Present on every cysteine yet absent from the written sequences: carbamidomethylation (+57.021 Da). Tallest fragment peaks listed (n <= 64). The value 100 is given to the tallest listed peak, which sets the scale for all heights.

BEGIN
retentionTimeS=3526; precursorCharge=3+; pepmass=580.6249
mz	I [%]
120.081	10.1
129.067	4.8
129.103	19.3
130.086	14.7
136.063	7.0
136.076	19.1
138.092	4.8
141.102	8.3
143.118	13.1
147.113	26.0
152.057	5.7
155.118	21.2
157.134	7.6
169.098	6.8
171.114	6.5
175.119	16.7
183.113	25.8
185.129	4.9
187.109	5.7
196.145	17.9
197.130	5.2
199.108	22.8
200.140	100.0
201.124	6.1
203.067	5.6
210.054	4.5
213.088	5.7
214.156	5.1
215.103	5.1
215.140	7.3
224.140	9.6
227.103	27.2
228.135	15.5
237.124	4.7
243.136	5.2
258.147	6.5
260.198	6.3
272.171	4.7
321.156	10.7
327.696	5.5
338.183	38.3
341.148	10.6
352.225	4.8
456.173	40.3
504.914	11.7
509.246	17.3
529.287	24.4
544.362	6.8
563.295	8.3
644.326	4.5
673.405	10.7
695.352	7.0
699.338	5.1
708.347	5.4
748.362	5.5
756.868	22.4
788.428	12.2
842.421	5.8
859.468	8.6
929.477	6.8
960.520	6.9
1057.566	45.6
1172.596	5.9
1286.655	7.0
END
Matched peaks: y1 +K = 147.11 | y2^2 +Q = 138.09 | y4 +LR = 544.36 | y5 +E = 673.41 | y6 +D = 788.43 | y7 +A = 859.47 | y8 +T = 960.52 | y9 +P = 1057.57 | y9^2 = 529.29 | y10 +D = 1172.60 | y11 +N = 1286.66 | y12^2 +E = 708.35 | y13^2 +P = 756.87 | y13^3 = 504.91 | b2 +NL = 228.14 | y1-H2O = 129.10 | y1-NH3 = 130.09 | y2-NH3 = 258.15 | y12-H2O^2 = 699.34 | y13-NH3^2 = 748.36 | a2 = 200.14 | internal PT-CO = 171.11 | internal PT = 199.11 | internal DP = 213.09 | internal EL-CO = 215.14 | internal PE = 227.10 | internal EL = 243.14 | internal PEN = 341.15 | internal PEND = 456.17
Best match: NLPENDPTADELRQK [0.99]
PTMs: none | Molecular formula: C72H118N22O28 | Calculated mass: 1738.8486 Da | Precursor mass error: +2.5 ppm | Bond coverage: 12 of 14 | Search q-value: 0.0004 | From protein: Nuclear anchorage protein 1 (anc-1, Q9N4M4) | Protein's organism: Caenorhabditis elegans | Cleavage: one end was not made by the enzyme | Stretches of unproven order: N1-L2, L12-R13

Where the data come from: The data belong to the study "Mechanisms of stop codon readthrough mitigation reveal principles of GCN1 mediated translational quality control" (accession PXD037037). Species listed for the study: Caenorhabditis elegans and Homo sapiens. Enzyme used for proteolysis: trypsin. The instrument was Q Exactive HF, and the fragmentation method was HCD.